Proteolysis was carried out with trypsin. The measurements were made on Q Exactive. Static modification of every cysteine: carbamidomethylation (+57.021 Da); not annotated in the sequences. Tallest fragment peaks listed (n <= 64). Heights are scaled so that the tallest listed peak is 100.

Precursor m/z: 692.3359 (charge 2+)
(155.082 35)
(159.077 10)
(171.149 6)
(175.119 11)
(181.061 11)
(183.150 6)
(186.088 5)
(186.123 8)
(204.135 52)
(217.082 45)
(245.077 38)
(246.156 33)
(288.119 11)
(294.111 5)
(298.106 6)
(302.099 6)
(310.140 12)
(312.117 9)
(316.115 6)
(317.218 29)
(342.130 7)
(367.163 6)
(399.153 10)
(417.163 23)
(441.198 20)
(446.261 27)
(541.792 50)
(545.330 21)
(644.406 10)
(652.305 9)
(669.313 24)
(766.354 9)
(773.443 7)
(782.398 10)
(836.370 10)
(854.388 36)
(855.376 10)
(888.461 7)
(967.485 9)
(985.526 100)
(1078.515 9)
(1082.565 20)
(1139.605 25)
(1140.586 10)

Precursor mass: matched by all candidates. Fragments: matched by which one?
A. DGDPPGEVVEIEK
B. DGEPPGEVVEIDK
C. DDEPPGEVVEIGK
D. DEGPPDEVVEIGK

Choice D, DEGPPDEVVEIGK. b and y ions that find a matching peak: 0 for A, 6 for B, 6 for C and 14 for D.

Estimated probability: 0.99
Peaks accounted for: 155.082 (internal GP), 186.123 (y2-H2O), 204.135 (y2), 217.082 (a2), 245.077 (b2), 302.099 (b3), 310.140 (internal PPD), 317.218 (y3), 342.130 (internal PDE), 367.163 (internal GPPD), 399.153 (b4), 441.198 (internal PDEV), 446.261 (y4), 541.792 (y10++), 545.330 (y5), 644.406 (y6), 669.313 (internal PDEVVE), 773.443 (y7), 888.461 (y8), 985.526 (y9), 1082.565 (y10), 1139.605 (y11)